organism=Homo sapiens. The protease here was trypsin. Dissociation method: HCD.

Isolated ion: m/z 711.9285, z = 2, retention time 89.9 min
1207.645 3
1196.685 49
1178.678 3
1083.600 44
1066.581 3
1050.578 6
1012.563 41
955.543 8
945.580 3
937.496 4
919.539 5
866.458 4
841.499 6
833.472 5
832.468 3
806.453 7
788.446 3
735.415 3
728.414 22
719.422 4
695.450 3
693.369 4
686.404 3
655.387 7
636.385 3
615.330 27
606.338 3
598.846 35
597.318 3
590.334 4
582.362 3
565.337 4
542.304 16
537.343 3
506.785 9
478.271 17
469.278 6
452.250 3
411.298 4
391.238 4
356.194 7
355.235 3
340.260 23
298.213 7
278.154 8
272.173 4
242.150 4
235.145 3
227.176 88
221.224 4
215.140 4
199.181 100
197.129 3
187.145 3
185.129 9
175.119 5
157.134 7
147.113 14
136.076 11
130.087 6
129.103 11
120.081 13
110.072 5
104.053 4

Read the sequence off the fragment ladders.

For precursor m/z 711.9285 and charge 2+: neutral mass 1421.842 Da.

y-ion series, C-terminus onward, starting at 19.018 (water plus a proton):
y1 147.113: +128.095 = K
y2 278.154: +131.041 = M
y3 391.238: +113.084 = L/I
y4 478.271: +87.033 = S
y5 615.330: +137.059 = H
y6 728.414: +113.084 = L/I
y7 841.499: +113.085 = L/I
y8 955.543: +114.044 = N
y9 1012.563: +57.020 = G
y10 1083.600: +71.037 = A
y11 1196.685: +113.085 = L/I
Mass difference, last y ion to MH+: 226.16 = possibly L/I + L/I

Starting from a proton (1.007), the b series reads from the N-terminus:
b2 227.176: +226.169 = possibly L/I + L/I
b3 340.260: +113.084 = L/I
b4 411.298: +71.038 = A
b6 582.362: +171.064 = a gap, perhaps G + N
b7 695.450: +113.088 = L/I

These steps get as far as (226.169 Da)LAGNLLHSLMK, leaving the gaps open. L = Leu or Ile.

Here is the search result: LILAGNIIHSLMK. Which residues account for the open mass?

- LI: calculated 226.168, observed 226.169
Total: 1421.843 Da calculated, 1421.842 Da from the precursor.

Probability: 99%
Peak assignments:
  147.11 y1 +K
  278.15 y2 +M
  391.24 y3 +L
  478.27 y4 +S
  615.33 y5 +H
  728.41 y6 +I
  841.50 y7 +I
  955.54 y8 +N
  1012.56 y9 +G
  506.79 y9 2+
  1083.60 y10 +A
  542.30 y10 2+
  1196.69 y11 +L
  598.85 y11 2+
  655.39 y12 2+ +I
  227.18 b2 +LI
  340.26 b3 +L
  411.30 b4 +A
  582.36 b6 +GN
  695.45 b7 +I
  129.10 y1-H2O
  130.09 y1-NH3
  597.32 y5-H2O
  356.19 y6-NH3 2+
  1066.58 y10-NH3
  1178.68 y11-H2O
  590.33 y11-NH3 2+
  565.34 b6-NH3
  199.18 a2
  157.13 int. LA-CO
  185.13 int. LA
  242.15 int. LAG
  298.21 int. ILA
  355.24 int. ILAG
  104.05 immonium M
  110.07 immonium H